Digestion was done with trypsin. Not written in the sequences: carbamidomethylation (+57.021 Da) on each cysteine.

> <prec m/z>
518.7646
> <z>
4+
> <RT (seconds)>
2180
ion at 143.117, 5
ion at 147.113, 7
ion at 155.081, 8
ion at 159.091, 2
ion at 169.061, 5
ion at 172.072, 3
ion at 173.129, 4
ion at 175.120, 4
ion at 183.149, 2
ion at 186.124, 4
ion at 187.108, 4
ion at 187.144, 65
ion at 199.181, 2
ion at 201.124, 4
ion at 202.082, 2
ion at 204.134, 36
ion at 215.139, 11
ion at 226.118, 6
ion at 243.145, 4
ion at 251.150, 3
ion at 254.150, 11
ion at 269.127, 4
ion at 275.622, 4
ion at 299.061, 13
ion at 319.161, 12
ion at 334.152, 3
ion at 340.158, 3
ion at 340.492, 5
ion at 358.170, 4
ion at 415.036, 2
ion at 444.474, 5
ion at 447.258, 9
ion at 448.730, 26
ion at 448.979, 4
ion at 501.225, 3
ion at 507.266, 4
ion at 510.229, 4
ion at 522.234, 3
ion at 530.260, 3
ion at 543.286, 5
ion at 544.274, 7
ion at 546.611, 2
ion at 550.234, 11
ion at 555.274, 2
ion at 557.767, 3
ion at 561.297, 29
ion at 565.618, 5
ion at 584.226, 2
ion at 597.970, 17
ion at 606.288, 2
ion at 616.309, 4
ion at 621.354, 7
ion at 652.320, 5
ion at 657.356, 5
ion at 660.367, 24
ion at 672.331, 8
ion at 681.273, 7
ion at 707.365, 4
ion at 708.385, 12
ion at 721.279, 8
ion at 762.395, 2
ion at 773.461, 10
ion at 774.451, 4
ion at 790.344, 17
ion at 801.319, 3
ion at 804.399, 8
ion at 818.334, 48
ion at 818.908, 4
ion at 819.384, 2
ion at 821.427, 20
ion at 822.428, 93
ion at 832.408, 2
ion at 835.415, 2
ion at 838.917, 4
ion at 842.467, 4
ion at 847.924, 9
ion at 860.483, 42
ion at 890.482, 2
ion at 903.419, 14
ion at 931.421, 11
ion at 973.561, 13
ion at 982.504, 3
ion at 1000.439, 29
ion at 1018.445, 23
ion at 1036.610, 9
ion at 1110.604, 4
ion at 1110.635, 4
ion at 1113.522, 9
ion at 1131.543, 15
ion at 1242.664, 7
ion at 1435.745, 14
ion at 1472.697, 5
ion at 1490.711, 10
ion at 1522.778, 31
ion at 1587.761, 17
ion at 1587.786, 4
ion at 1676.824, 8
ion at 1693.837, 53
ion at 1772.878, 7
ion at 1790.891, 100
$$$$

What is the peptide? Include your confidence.
#1 [-17.0265]-QGLPGNSGHMHISLVNKDGK [0.99]

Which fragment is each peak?
y17 = 1790.891, y16 = 1693.837, y8 = 860.483, y2 = 204.134, y14 = 1522.778, y5 = 561.297, y6 = 660.367, y13 = 1435.745, y9 = 973.561, y3 = 319.161, a3 = 254.150, b11^2 = 550.234, y4 = 447.258, y16-NH3 = 1676.824, internal-PG = 155.081, y17-H2O = 1772.878, y5-NH3 = 544.274, y1 = 147.113, y5-H2O = 543.286, b2 = 169.061, y2-H2O = 186.124, internal-NK = 243.145, internal-NKD = 358.170, internal-IS = 201.124, y8-H2O = 842.467, y10 = 1110.635, y2-NH3 = 187.108, y16-NH3^2 = 838.917, y15^2 = 818.908, internal-IS-CO = 173.129, internal-PGN = 269.127, internal-HI = 251.150, internal-GN = 172.072, internal-NS = 202.082